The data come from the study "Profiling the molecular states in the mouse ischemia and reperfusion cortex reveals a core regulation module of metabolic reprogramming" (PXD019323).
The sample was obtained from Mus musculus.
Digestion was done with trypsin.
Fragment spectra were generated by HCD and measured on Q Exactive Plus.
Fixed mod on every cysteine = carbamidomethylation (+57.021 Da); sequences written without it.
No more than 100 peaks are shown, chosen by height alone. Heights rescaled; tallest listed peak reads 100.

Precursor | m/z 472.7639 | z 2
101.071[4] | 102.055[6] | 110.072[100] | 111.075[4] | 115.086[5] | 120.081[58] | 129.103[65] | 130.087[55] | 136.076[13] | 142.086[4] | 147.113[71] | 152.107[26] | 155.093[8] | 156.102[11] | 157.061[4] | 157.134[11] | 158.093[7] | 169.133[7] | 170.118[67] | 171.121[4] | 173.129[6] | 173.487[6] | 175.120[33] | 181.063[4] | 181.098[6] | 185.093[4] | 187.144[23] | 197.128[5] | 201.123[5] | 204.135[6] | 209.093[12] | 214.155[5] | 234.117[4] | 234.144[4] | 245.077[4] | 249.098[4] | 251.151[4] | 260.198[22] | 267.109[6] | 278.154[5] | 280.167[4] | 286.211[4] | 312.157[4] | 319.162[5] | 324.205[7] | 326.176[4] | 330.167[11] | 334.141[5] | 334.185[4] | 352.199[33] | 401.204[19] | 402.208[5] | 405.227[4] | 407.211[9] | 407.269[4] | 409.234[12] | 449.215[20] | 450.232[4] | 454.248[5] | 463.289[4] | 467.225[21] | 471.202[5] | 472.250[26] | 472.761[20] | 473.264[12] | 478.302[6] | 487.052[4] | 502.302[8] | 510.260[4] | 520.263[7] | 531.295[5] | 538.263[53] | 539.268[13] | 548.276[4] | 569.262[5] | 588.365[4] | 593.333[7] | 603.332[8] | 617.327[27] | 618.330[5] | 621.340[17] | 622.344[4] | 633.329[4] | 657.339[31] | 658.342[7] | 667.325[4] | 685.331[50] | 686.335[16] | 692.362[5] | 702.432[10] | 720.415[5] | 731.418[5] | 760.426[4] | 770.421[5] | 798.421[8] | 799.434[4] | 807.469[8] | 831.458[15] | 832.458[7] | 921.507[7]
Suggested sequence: HK(+86.04)DAFLK
Confidence: probable, 90%
PTMs: hydroxyisobutyrylation on K2 | Chemical formula: C44H69N11O12 | Theoretical neutral mass: 943.5127 Da | Mass error: +0.6 ppm | Share of listed intensity explained: 57% | Bond coverage: 6 of 6 | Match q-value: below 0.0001 | Source protein: Dihydrolipoyllysine-residue succinyltransferase component of 2-oxoglutarate dehydrogenase complex, mitochondrial (Dlst, Q9D2G2) | Taxon: Mus musculus | Neutral mass: 943.513 Da | Order not fixed by the main ion series: none
What each peak is:
110.072 → imm H
147.113 → y1
129.103 → y1-H2O
120.081 → imm F
130.087 → y1-NH3
538.263 → b4
685.331 → b5
352.199 → b2
657.339 → a5
260.198 → y2
467.225 → b3
472.761 → precursor(2+)
449.215 → b3-H2O
401.204 → int K(+86.04)DA
686.335 → b5 iso1
539.268 → b4 iso1
473.264 → precursor(2+) iso1
330.167 → int K(+86.04)D
807.469 → y6
798.421 → b6
658.342 → a5 iso1
520.263 → b4-H2O
593.333 → y5
324.205 → a2
478.302 → y4
334.141 → int DAF
770.421 → a6
402.208 → int K(+86.04)DA iso1
111.075 → imm H iso1
667.325 → b5-H2O
334.185 → b2-H2O
548.276 → int K(+86.04)DAF
407.269 → y3